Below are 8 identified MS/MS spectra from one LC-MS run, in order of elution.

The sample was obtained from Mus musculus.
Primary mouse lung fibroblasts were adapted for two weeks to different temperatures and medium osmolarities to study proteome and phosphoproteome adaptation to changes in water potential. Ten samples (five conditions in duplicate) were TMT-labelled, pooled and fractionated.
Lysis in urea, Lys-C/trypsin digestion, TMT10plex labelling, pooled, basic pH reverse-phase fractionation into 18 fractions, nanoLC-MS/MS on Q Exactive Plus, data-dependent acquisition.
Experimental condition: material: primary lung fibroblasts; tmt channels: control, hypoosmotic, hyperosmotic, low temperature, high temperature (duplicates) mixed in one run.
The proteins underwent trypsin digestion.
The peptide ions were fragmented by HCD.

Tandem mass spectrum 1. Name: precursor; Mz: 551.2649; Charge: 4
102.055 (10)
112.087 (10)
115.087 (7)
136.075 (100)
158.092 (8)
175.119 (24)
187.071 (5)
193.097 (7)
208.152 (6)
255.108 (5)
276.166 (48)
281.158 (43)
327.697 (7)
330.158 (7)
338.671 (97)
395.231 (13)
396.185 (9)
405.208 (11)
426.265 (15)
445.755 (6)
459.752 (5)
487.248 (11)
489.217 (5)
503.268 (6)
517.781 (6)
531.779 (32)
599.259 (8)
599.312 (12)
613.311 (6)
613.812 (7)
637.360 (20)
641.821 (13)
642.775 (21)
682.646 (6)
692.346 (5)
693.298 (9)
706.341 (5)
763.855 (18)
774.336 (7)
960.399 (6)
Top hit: [TMT6plex]-RGPNYTSGYGEDDRETR
Probability: 0.99
Modified residues: a TMT 6/10/11-plex tag on the N-terminus
Molecular formula: C88[13C]4H141N28[15N]O34
Matched intensity: 87%
Protein match: Isoform G of RNA-binding protein FXR1 (Fxr1, Q61584-7)
Species: Mus musculus
Peak assignments: 136.075 -> immonium Y | 338.671 -> y5^2+ | 276.166 -> y2 | 281.158 -> y4^2+ | 531.779 -> b8^2+ | 175.119 -> y1 | 642.775 -> y11^2+ | 637.360 -> b4-NH3 | 763.855 -> b12^2+ | 426.265 -> b2-NH3 | 641.821 -> b10^2+ | 405.208 -> y3 | 102.055 -> immonium E | 112.087 -> immonium R-NH3 | 693.298 -> y12^2+ | 396.185 -> y6^2+ | 599.259 -> y10^2+ | 158.092 -> y1-NH3 | 327.697 -> b4^2+ | 330.158 -> y5-NH3^2+ | 613.812 -> b9^2+ iso1 | 774.336 -> y6-NH3 | 613.311 -> b9^2+ | 960.399 -> y8-NH3 | 503.268 -> b7^2+ | 706.341 -> b11^2+ | 459.752 -> b6^2+ | 187.071 -> int(GE) | 489.217 -> y8^2+

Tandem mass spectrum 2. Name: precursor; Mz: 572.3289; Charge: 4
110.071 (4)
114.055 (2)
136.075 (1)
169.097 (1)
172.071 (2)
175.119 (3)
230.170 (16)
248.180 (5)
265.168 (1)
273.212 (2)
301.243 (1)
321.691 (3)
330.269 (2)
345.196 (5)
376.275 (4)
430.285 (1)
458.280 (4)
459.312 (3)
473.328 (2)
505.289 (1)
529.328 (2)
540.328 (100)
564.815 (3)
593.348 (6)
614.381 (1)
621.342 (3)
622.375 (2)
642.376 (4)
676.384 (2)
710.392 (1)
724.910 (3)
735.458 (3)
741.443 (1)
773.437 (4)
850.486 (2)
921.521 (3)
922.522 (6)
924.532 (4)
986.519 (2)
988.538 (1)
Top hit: [Acetyl]-AGNK[TMT6plex]VPPALASHQPDRK[TMT6plex]
Probability: 0.90
Modified residues: acetylation on the N-terminus, a TMT 6/10/11-plex tag on K4 and a TMT 6/10/11-plex tag on K17
Molecular formula: C95[13C]8H170N28[15N]2O28
Matched intensity: 21%
Protein match: Pseudouridylate synthase 1 homolog (Pus1, Q9WU56)
Species: Mus musculus
Peak assignments: 230.170 -> intact tag | 773.437 -> y12^2+ | 642.376 -> b4 | 376.275 -> y1 | 110.071 -> immonium H | 724.910 -> y11^2+ | 321.691 -> b4^2+ | 114.055 -> b1 | 676.384 -> y10^2+ | 741.443 -> b5 | 614.381 -> a4 | 505.289 -> y6^2+

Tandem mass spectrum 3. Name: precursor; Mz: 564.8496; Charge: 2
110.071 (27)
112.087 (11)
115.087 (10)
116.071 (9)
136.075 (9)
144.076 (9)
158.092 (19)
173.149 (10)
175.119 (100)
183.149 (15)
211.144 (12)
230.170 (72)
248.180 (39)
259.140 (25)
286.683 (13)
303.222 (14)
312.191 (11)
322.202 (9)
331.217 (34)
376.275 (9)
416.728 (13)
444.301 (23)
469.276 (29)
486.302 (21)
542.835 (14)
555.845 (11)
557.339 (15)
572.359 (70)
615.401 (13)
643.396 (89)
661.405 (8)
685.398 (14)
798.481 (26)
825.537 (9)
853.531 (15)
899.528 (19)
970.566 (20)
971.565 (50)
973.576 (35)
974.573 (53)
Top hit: [TMT6plex]-TLQAPLTR
Probability: 0.99
Modified residues: a TMT 6/10/11-plex tag on the N-terminus
Molecular formula: C47[13C]4H90N13[15N]O14
Matched intensity: 64%
Protein match: Iron-sulfur cluster co-chaperone protein HscB (Hscb, Q8K3A0)
Species: Mus musculus
Peak assignments: 175.119 -> y1 | 643.396 -> b4 | 230.170 -> intact tag | 572.359 -> b3 | 331.217 -> b1 | 469.276 -> y4-NH3 | 798.481 -> y7 | 259.140 -> y2-NH3 | 444.301 -> b2 | 486.302 -> y4 | 158.092 -> y1-NH3 | 183.149 -> int(PL-CO) | 557.339 -> y5 | 853.531 -> b6 | 303.222 -> a1 | 685.398 -> y6 | 615.401 -> a4 | 211.144 -> int(PL) | 555.845 -> precursor-H2O^2+ | 112.087 -> immonium R-NH3 | 312.191 -> int(PLT) | 825.537 -> a6

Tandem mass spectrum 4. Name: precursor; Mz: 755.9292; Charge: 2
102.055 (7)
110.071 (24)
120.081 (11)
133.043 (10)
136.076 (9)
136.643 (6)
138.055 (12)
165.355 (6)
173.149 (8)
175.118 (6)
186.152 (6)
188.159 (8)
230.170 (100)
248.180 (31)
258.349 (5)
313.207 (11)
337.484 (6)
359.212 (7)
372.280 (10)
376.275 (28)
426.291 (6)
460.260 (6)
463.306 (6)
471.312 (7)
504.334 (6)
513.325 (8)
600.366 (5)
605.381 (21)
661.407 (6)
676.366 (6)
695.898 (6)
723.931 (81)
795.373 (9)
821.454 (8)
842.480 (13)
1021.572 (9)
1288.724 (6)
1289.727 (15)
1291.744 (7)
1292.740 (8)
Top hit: [TMT6plex]-M[Oxidation]ISLTDTQK[TMT6plex]
Probability: 0.90
Modified residues: a TMT 6/10/11-plex tag on the N-terminus, oxidation on M1 and a TMT 6/10/11-plex tag on K9
Molecular formula: C59[13C]8H117N13[15N]2O21S
Matched intensity: 51%
Protein match: Vesicle transport protein GOT1B (Golt1b, Q9CR60)
Species: Mus musculus
Peak assignments: 230.170 -> intact tag | 723.931 -> precursor-CH4SO^2+ | 376.275 -> y1 | 605.381 -> y3 | 842.480 -> b6-CH4SO | 1021.572 -> y7 | 513.325 -> b3-CH4SO | 821.454 -> y5 | 426.291 -> b2-CH4SO | 504.334 -> y2

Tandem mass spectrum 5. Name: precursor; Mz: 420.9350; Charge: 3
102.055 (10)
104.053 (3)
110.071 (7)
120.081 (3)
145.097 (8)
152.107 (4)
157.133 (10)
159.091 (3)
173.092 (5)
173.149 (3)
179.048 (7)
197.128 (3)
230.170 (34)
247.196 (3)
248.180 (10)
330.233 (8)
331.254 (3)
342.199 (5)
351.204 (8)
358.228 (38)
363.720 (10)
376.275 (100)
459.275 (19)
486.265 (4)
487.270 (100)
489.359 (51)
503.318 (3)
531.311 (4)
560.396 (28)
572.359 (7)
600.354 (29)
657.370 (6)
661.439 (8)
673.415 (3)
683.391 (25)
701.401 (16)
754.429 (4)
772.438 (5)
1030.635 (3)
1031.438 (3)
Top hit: [TMT6plex]-QELTALK[TMT6plex]
Probability: 0.99
Modified residues: a TMT 6/10/11-plex tag on the N-terminus and a TMT 6/10/11-plex tag on K7
Molecular formula: C51[13C]8H103N11[15N]2O16
Matched intensity: 83%
Protein match: General vesicular transport factor p115 (Uso1, Q9Z1Z0)
Species: Mus musculus
Peak assignments: 487.270 -> b2 | 376.275 -> y1 | 489.359 -> y2 | 358.228 -> b1 | 230.170 -> intact tag | 600.354 -> b3 | 560.396 -> y3 | 683.391 -> b4-H2O | 459.275 -> a2 | 701.401 -> b4 | 102.055 -> immonium E | 145.097 -> int(TA-CO) | 661.439 -> y4 | 330.233 -> a1 | 572.359 -> a3 | 772.438 -> b5 | 173.092 -> int(TA) | 754.429 -> b5-H2O

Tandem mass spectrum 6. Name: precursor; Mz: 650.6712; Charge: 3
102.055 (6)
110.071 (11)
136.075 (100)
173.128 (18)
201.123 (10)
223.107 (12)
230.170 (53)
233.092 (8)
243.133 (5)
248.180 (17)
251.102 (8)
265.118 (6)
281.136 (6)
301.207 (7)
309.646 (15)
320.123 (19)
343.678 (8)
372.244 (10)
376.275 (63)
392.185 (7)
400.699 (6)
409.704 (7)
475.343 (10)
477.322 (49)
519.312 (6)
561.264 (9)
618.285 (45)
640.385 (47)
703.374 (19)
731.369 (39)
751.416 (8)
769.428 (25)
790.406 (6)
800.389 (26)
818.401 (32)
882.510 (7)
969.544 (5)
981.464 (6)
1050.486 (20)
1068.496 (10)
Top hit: [TMT6plex]-GC[Carbamidomethyl]NGLSYSLEYTK[TMT6plex]
Probability: 0.99
Modified residues: a TMT 6/10/11-plex tag on the N-terminus, carbamidomethylation on C2 and a TMT 6/10/11-plex tag on K13
Molecular formula: C80[13C]8H138N18[15N]2O27S
Matched intensity: 84%
Peak assignments: 136.075 -> immonium Y | 376.275 -> y1 | 230.170 -> intact tag | 477.322 -> y2 | 640.385 -> y3 | 618.285 -> b4 | 731.369 -> b5 | 818.401 -> b6 | 800.389 -> b6-H2O | 769.428 -> y4 | 1050.486 -> b8-H2O | 703.374 -> a5 | 173.128 -> int(LS-CO) | 223.107 -> int(SY-CO) | 201.123 -> int(LS) | 1068.496 -> b8 | 561.264 -> b3 | 251.102 -> int(SY) | 751.416 -> y4-H2O | 233.092 -> int(SY-H2O) | 882.510 -> y5 | 102.055 -> immonium E | 265.118 -> int(YT) | 981.464 -> b7 | 790.406 -> a6 | 969.544 -> y6 | 243.133 -> int(LE)

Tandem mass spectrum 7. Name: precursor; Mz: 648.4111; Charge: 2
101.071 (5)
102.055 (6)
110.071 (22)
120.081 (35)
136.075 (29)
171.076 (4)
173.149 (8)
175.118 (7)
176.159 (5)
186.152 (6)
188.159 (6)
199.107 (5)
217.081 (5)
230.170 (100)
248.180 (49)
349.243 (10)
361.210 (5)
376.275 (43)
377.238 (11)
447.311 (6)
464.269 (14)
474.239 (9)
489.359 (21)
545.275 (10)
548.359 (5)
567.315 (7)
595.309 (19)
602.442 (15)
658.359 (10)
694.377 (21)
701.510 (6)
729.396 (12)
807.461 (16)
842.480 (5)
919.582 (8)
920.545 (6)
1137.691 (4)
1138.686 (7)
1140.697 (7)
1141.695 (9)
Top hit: [TMT6plex]-FSMVLLK[TMT6plex]
Probability: 0.99
Modified residues: a TMT 6/10/11-plex tag on the N-terminus and a TMT 6/10/11-plex tag on K7
Molecular formula: C56[13C]8H108N10[15N]2O13S
Matched intensity: 57%
Protein match: Coiled-coil domain-containing protein 80 (Ccdc80, Q8R2G6)
Species: Mus musculus
Peak assignments: 230.170 -> intact tag | 376.275 -> y1 | 120.081 -> immonium F | 694.377 -> b4 | 489.359 -> y2 | 595.309 -> b3 | 807.461 -> b5 | 602.442 -> y3 | 464.269 -> b2 | 377.238 -> b1 | 349.243 -> a1 | 919.582 -> y6 | 567.315 -> a3 | 701.510 -> y4 | 920.545 -> b6

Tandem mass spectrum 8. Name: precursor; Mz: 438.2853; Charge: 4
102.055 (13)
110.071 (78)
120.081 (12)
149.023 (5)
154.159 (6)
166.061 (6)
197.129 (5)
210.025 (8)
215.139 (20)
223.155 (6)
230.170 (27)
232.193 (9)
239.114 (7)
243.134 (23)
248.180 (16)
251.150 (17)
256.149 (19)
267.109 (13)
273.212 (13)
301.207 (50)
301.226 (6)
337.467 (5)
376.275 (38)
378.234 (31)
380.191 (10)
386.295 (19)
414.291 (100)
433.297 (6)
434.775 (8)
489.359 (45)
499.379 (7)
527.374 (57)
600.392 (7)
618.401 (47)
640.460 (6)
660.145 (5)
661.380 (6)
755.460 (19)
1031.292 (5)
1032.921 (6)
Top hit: [TMT6plex]-ALLLEILHEIK[TMT6plex]
Probability: 0.99
Modified residues: a TMT 6/10/11-plex tag on the N-terminus and a TMT 6/10/11-plex tag on K11
Molecular formula: C77[13C]8H146N16[15N]2O20
Matched intensity: 84%
Protein match: ERO1-like protein alpha (Ero1a, Q8R180)
Species: Mus musculus
Peak assignments: 414.291 -> b2 | 110.071 -> immonium H | 527.374 -> b3 | 301.207 -> b1 | 618.401 -> y3 | 489.359 -> y2 | 376.275 -> y1 | 378.234 -> y4^2+ | 230.170 -> intact tag | 243.134 -> int(LE) | 215.139 -> int(LE-CO) | 755.460 -> y4 | 386.295 -> a2 | 251.150 -> int(LH) | 267.109 -> int(HE) | 273.212 -> a1 | 102.055 -> immonium E | 380.191 -> int(LHE) | 434.775 -> y5^2+ | 239.114 -> int(HE-CO) | 600.392 -> y3-H2O | 499.379 -> a3 | 223.155 -> int(LH-CO) | 640.460 -> b4